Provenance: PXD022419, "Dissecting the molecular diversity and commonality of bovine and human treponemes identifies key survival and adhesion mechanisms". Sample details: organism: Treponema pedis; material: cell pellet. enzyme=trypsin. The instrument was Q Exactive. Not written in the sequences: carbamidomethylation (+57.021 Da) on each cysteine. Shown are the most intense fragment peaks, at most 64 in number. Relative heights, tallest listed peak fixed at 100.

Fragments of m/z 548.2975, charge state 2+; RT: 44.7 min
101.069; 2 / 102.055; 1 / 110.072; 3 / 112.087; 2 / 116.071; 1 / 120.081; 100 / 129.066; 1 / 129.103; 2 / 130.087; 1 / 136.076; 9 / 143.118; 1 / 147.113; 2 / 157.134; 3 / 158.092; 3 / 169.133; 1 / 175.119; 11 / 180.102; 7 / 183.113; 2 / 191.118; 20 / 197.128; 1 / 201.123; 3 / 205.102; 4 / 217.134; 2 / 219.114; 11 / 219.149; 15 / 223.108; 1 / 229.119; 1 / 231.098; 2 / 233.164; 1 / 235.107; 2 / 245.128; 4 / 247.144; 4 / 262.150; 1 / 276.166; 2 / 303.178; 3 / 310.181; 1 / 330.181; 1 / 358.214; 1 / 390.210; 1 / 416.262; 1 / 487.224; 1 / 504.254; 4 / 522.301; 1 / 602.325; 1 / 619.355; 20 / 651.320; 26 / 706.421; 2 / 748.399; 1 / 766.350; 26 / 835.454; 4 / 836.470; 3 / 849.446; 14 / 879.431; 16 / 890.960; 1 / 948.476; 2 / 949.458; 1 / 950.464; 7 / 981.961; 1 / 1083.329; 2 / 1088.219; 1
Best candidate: FVTEPFISR
Posterior probability: 99%
Modifications: none
Molecular formula: C52H78N12O14
Theoretical neutral mass: 1094.5760 Da
Mass error: +4.0 ppm
Matched intensity: 51%
Cleavages seen: 6 of 8
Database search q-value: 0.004
Source protein: Methyl-accepting chemotaxis protein (TPE_2184, S6A1G6)
Position in protein: 138-146
Observed mass: 1094.580 Da
Order not shown by the fragments: F1-V2, F6-I7
Peak assignments:
175.12	y1
262.15	y2
522.30	y4
619.36	y5
310.18	y5(2+)
748.40	y6
849.45	y7
247.14	b2
158.09	y1-NH3
245.13	y2-NH3
602.33	y5-NH3
330.18	b3-H2O
219.15	a2
183.11	int(VT-H2O)
201.12	int(VT)
231.10	int(TE)
358.21	int(PFI)
102.06	imm E
112.09	imm R-NH3
120.08	imm F
Another precursor seems to contribute: FALDFNNTR (2+, m/z 549.27): b2 219.11, y2 276.17, y3 390.21, y4 504.25, y5 651.32, y6 766.35, y7 879.43, y8 950.46